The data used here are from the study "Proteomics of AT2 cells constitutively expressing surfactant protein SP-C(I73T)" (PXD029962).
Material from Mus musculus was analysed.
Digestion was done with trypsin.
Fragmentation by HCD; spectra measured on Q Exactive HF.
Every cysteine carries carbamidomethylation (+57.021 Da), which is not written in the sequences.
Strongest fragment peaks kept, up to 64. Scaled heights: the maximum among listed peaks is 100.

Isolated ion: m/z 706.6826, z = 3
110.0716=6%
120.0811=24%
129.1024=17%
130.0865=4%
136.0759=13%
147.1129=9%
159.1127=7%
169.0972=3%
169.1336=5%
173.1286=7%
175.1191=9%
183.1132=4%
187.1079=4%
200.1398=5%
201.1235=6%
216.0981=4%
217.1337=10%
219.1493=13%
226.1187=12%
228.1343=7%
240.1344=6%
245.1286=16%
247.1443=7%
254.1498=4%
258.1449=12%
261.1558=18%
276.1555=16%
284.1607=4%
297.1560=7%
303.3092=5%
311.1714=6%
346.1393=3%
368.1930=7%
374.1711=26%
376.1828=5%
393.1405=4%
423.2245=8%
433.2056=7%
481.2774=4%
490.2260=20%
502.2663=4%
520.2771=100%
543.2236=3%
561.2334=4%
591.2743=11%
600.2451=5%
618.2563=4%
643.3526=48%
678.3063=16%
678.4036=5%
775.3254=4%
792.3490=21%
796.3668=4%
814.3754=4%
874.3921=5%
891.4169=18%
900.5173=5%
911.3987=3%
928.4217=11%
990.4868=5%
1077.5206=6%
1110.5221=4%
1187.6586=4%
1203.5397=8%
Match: LSGDGMGPVNISVVNSTGGN(deam)GGK
Confidence in the match: fairly high, 90%
Mods: deamidation on N20 | Elemental formula: C86H144N26O34S | Protein match: Keratin, type II cytoskeletal 7 (Krt7, Q9DCV7) | Residues: 397-419 | Organism: Mus musculus | Measured neutral mass: 2117.026 Da | Residues the ladder does not order: L1-S2, D4-M6, P8-V9
Fragment matches: y1-H2O = 129.1024 | y1-NH3 = 130.0865 | y1 = 147.1129 | a2 = 173.1286 | b2-H2O = 183.1132 | y2-NH3 = 187.1079 | b2 = 201.1235 | internal TGG = 216.0981 | b3-H2O = 240.1344 | internal GPV = 254.1498 | b3 = 258.1449 | y3 = 261.1558 | internal PVN = 311.1714 | internal GPVN = 368.1930 | y4 = 376.1828 | y5 = 433.2056 | y6 = 490.2260 | b6-H2O = 543.2236 | b6 = 561.2334 | y7 = 591.2743 | b7-H2O = 600.2451 | b7 = 618.2563 | y8 = 678.3063 | y9-NH3 = 775.3254 | y9 = 792.3490 | b9-H2O = 796.3668 | b9 = 814.3754 | y10-NH3 = 874.3921 | y10 = 891.4169 | b10-NH3 = 911.3987 | b10 = 928.4217 | y11 = 990.4868 | y12 = 1077.5206 | b12-H2O = 1110.5221